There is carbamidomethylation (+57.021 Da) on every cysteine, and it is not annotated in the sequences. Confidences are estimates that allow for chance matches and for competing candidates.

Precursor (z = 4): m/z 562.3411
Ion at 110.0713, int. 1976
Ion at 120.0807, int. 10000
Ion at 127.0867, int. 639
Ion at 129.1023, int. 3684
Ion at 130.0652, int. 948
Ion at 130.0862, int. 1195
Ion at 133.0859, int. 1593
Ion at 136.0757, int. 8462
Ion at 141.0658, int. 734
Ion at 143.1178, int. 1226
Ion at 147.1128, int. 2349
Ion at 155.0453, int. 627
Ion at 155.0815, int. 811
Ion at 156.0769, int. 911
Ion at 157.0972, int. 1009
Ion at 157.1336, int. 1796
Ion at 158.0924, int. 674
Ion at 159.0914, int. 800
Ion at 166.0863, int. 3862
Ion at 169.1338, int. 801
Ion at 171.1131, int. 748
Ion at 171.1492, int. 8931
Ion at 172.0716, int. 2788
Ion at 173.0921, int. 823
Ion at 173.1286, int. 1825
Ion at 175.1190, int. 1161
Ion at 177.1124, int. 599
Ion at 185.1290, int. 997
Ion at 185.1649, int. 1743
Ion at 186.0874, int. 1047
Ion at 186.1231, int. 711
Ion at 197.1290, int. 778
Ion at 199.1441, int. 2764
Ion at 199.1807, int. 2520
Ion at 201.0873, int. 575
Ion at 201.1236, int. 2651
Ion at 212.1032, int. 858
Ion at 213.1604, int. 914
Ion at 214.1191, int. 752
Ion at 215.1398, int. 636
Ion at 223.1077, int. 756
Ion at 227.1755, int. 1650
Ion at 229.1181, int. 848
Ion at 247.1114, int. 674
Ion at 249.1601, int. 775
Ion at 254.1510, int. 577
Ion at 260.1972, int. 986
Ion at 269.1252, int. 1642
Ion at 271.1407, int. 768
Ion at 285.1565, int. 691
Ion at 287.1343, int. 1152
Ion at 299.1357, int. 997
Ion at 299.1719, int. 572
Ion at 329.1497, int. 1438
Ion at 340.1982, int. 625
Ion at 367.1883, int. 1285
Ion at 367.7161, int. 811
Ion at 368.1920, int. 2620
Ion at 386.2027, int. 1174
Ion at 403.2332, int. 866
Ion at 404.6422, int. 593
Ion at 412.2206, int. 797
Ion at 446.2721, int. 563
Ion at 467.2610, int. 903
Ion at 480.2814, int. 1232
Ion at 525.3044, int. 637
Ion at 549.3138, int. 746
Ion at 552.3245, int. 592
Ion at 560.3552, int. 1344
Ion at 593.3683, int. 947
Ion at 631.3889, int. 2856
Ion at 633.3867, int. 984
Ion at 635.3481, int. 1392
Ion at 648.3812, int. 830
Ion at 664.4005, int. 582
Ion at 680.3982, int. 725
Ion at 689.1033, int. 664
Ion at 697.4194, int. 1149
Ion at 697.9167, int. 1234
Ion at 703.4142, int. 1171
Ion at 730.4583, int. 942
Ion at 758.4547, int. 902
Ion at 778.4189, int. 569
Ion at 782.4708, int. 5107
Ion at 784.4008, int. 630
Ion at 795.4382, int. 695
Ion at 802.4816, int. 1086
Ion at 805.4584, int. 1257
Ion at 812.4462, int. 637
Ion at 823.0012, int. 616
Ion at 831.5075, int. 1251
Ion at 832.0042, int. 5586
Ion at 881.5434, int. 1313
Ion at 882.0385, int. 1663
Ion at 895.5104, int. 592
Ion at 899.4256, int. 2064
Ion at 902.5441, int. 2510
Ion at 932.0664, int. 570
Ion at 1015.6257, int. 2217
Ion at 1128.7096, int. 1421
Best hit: VVGGATVVGLGAHLIATVASGRLK
Confidence: very high
Molecular formula: C100H176N30O28; Share of listed intensity explained: 39%; Backbone bonds with an ion: 18 of 23; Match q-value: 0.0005
Interpreted peaks: 171.1492 [a2]; 832.0042 [y17 2+]; 782.4708 [y16 2+]; 129.1023 [y1-H2O]; 631.3889 [y6]; 199.1441 [b2]; 902.5441 [y9]; 147.1128 [y1]; 1015.6257 [y10]; 110.0713 [imm. H]; 882.0385 [y18 2+ iso1]; 1128.7096 [y11]; 560.3552 [y5]; 881.5434 [y18 2+]; 831.5075 [y8]; 697.9167 [y14 2+ iso1]; 130.0862 [y1-NH3]; 287.1343 [int. GGAT]; 697.4194 [y14 2+]; 186.0874 [int. GGA]; 260.1972 [y2]; 633.3867 [y12 2+]; 730.4583 [y7]; 467.2610 [b6-H2O]; 214.1191 [int. VGG]; 285.1565 [int. VGGA]; 823.0012 [y17-H2O 2+]; 664.4005 [y21 3+]; 299.1719 [int. GLGA]; 932.0664 [y19 2+]; 446.2721 [y13 3+]

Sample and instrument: Protease used: trypsin. Which instrument and fragmentation? Orbitrap Exploris 480 and HCD.